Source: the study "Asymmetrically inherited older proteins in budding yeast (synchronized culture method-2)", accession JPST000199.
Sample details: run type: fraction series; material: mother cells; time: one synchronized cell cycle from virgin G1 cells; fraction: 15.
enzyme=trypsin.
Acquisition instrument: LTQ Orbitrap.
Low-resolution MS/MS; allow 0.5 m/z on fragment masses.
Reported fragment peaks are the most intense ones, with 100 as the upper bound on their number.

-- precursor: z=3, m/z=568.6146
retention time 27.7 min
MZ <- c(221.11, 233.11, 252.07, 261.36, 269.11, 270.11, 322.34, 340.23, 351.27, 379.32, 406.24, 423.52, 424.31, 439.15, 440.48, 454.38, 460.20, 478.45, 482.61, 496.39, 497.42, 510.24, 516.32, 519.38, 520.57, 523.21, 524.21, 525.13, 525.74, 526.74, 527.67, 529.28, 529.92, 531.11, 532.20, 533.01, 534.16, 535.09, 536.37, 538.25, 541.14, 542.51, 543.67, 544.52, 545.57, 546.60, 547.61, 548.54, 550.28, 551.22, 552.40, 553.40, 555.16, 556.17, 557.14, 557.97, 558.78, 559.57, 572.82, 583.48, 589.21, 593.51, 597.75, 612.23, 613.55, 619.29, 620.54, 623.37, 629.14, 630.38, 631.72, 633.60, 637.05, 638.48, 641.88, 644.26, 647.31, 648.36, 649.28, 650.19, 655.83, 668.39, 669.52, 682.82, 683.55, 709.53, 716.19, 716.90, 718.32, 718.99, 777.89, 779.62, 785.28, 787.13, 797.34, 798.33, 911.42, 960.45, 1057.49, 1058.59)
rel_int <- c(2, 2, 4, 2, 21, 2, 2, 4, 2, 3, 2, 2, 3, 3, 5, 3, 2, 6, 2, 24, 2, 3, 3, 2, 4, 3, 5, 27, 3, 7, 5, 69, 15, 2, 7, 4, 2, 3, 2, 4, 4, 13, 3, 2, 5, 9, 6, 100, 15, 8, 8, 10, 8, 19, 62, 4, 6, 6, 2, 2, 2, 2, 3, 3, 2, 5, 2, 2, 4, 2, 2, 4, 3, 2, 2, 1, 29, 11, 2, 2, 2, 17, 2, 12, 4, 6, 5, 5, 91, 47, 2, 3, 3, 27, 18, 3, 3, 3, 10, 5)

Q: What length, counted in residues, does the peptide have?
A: The peptide is 16 residues long.

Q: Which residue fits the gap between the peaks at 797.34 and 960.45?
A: A difference of 163.11 is observed; it matches tyrosine (Y), residue mass 163.06.

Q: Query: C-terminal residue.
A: K = lysine.

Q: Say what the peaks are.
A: 797.34 is y(8), 960.45 is y(9), 1057.49 is y(10), 529.28 is y(10)^2, 682.82 is y(13)^2, 718.32 is y(14)^2, 787.13 is y(15)^2, 525.13 is y(15)^3, 269.11 is b(2), 340.23 is b(3), 439.15 is b(4), 510.24 is b(5), 647.31 is b(6), 718.99 is b(14)^2, 648.36 is b(6) iso1, 798.33 is y(8) iso1, 1058.59 is y(10) iso1

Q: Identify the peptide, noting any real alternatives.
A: MHAVAHPYGSLQGSDK[Label:13C(6)]
Conf.: 0.99

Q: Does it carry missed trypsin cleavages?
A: None were missed.